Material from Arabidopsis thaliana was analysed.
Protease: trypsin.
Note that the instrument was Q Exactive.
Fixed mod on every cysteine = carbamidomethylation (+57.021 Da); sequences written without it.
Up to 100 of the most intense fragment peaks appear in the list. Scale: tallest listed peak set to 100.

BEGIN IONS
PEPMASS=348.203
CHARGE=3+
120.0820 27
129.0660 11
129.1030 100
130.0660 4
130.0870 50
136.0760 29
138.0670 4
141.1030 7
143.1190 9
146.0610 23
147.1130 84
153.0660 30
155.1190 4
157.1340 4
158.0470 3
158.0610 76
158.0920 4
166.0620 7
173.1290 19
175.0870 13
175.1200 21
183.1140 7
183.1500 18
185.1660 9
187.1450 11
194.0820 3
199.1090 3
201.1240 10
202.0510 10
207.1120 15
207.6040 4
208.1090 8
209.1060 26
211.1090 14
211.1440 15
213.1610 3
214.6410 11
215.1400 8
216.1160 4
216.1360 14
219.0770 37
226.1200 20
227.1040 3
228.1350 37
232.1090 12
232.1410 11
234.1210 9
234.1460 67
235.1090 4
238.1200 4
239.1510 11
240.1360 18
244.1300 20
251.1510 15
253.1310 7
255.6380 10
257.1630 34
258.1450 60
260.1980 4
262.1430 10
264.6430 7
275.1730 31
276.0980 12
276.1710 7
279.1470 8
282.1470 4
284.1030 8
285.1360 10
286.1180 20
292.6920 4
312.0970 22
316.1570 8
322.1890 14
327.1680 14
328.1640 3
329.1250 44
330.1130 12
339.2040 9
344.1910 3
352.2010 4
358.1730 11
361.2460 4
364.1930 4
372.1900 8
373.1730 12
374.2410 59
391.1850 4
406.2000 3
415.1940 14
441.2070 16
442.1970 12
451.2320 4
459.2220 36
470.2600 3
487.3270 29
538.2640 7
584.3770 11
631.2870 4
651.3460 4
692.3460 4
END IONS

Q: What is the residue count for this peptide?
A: A total of 9 residues.

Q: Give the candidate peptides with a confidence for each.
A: DKNTPLVQK (prob. 99%)

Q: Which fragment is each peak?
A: 129.10 = y1-H2O; 130.09 = y1-NH3; 147.11 = y1; 216.14 = a2; 226.12 = b2-H2O; 227.10 = b2-NH3; 244.13 = b2; 257.16 = y2-H2O; 258.15 = y2-NH3; 275.17 = y2; 292.69 = y5++; 344.19 = int(KNT); 358.17 = b3; 374.24 = y3; 441.21 = b4-H2O; 442.20 = b4-NH3; 459.22 = b4; 487.33 = y4; 538.26 = b5-H2O; 584.38 = y5; 651.35 = b6-H2O

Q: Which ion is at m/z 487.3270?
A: m/z 487.3270 is identified as y4, representing the last 4 residues (LVQK), charge 1+.